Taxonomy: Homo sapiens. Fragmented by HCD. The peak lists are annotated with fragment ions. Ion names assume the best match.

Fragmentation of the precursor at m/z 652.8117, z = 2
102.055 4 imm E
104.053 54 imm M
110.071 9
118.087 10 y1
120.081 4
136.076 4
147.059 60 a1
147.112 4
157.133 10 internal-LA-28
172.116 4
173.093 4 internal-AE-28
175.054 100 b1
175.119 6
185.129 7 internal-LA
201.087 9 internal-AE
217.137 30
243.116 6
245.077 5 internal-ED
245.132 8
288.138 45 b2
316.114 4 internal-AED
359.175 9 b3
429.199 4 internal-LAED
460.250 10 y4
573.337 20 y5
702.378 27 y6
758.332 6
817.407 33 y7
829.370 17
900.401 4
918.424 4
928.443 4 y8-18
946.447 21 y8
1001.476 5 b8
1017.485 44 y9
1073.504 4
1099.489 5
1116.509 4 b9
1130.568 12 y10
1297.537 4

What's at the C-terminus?
It is valine (V).

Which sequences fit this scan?
[Carbamyl]-MLAEDELRDAV
Assignment confidence: near certain, 99%